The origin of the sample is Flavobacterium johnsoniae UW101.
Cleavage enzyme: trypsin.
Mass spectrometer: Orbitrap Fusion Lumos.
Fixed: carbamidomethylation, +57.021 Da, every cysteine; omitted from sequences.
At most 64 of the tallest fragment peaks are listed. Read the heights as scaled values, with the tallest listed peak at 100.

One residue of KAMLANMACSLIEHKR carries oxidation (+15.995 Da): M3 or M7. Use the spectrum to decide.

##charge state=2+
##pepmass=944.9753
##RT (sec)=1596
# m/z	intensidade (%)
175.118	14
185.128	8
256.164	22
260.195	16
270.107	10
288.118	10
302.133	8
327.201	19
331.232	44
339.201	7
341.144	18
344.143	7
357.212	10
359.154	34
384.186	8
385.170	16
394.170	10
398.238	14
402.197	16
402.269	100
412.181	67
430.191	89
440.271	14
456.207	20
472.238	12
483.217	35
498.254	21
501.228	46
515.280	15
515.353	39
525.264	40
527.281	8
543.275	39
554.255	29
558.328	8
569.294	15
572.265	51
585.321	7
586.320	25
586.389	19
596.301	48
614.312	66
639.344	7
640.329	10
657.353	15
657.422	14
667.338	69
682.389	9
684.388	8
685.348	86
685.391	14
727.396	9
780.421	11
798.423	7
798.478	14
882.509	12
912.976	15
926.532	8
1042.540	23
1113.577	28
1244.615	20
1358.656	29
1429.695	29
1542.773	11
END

It sits on M3: KAM[Oxidation]LANMACSLIEHKR. The ion evidence from y(10) at 1244.615, y(11) at 1358.656 and y(12) at 1429.695 matches a modified M3 and not a modification on M7.

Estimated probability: 0.99
What each peak is:
m/z 1358.656: y(11)
m/z 1429.695: y(12)
m/z 1113.577: y(9)
m/z 1042.540: y(8)
m/z 1244.615: y(10)
m/z 912.976: prec-CH4SO^2
m/z 440.271: y(3)
m/z 175.118: y(1)
m/z 882.509: y(7)
m/z 1542.773: y(13)
m/z 682.389: y(5)